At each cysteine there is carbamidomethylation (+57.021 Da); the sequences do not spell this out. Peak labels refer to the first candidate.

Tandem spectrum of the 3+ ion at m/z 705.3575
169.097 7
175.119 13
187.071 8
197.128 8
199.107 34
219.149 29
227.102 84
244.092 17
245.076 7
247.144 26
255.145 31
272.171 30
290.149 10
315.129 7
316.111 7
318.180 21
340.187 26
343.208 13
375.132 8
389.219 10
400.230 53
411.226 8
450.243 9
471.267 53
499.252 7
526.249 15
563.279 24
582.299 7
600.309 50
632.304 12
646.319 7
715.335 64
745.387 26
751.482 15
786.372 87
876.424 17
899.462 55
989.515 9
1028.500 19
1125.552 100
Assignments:
y11: 1125.552
y8: 786.372
int. PE: 227.102
y7: 715.335
y9: 899.462
y4: 400.230
y5: 471.267
y6: 600.309
int. PE-CO: 199.107
y2-NH3: 255.145
y2: 272.171
a2: 219.149
b8: 745.387
b2: 247.144
int. LPE: 340.187
y11++: 563.279
b3: 318.180
y10: 1028.500
b9: 876.424
int. DGA: 244.092
int. PEIAD: 526.249
y3: 343.208
y1: 175.119
int. FAA: 290.149
b4: 389.219
b10: 989.515
int. PEIA: 411.226
int. AD: 187.071
int. DGAM: 375.132
y6-H2O: 582.299
int. ADE: 316.111
int. AP: 169.097
int. DE: 245.076
Candidate: VFAALDGAMLPEIADEAGAPR - confident
Calculated mass: 2113.0514 Da; Precursor mass error: -0.3 ppm; Intensity explained: 94%; Bonds covered: 16 of 20; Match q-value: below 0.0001; Taxon: Ruegeria pomeroyi; Order not fixed by the main ion series: V1-F2, L5-A8

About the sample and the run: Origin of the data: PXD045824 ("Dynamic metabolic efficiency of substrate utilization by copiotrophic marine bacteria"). Species in the dataset: Alteromonas macleodii and Ruegeria pomeroyi DSS-3. Conditions of this sample: strain: DSS-3; material: cells; medium: acetate. Enzymatic digestion was performed using trypsin. Mass spectrometer: Orbitrap Fusion.